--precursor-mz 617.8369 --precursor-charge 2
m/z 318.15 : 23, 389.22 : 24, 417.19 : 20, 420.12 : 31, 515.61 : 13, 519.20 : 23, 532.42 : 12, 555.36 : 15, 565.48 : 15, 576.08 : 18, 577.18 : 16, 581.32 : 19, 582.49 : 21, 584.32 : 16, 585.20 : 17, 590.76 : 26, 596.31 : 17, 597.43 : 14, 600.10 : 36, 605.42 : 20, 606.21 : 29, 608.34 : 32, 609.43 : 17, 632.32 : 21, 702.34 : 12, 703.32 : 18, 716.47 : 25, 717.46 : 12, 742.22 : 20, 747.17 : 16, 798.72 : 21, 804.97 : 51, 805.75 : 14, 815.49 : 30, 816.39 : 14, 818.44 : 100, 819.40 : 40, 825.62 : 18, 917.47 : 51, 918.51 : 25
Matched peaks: {"y4": 420.12, "y5 +V": 519.20, "y6 +I": 632.32, "y7 +A": 703.32, "y8 +D": 818.44, "y9 +V": 917.47, "b3 +FGL": 318.15, "b4 +V": 417.19, "b7 +DAI": 716.47, "b8 +V": 815.49, "b6-H2O": 585.20, "a4": 389.22, "prec-H2O^2": 608.34, "b7+i": 717.46, "b8+i": 816.39, "y8+i": 819.40, "y9+i": 918.51}
Likeliest peptide: FGLVDAIVSADK
Probability correct: 99%
Mods: none
Explained intensity: 53%
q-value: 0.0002
Precursor neutral mass: 1233.659 Da
Residues the ladder does not order: F1-L3, S9-K12

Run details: The digestion used trypsin. Fragmentation: CID. Fragment m/z values are accurate only to about 0.5.